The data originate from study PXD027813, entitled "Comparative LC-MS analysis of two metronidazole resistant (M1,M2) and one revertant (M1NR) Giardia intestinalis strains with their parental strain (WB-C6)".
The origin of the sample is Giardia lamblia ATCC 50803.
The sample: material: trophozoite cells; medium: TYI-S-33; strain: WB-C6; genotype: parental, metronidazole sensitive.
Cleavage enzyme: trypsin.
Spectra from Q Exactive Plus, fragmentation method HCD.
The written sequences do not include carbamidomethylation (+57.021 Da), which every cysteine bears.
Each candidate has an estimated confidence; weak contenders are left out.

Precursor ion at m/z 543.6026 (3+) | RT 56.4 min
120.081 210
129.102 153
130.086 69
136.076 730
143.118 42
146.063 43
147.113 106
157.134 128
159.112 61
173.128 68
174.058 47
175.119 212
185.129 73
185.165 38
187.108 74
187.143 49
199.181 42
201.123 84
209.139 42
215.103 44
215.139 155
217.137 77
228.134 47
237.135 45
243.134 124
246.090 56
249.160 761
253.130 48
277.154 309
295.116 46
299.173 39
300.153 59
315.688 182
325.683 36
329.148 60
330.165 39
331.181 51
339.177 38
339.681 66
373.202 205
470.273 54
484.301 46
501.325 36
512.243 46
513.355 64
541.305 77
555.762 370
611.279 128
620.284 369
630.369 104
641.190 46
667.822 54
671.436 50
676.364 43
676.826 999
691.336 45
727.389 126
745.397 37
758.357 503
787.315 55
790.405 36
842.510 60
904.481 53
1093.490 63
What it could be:
* IYLESYDDEGLRR, 99%
Mods: none; Formula: C71H109N19O25; Calculated monoisotopic mass: 1627.7842 Da; Matched intensity: 69%; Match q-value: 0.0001; Protein's organism: Giardia intestinalis; Observed mass: 1627.786 Da; Order not fixed by the main ion series: Y6-D7, G10-R12
Ion assignments:
175.119,y1
501.325,y4
630.369,y5
315.688,y5 2+
745.397,y6
373.202,y6 2+
512.243,y8 2+
555.762,y9 2+
620.284,y10 2+
676.826,y11 2+
758.357,y12 2+
277.154,b2
484.301,y4-NH3
727.389,y6-H2O
1093.490,y9-NH3
611.279,y10-H2O 2+
667.822,y11-H2O 2+
249.160,a2
215.139,LE-CO internal
243.134,LE internal
300.153,EGL internal
330.165,LES internal
136.076,imm Y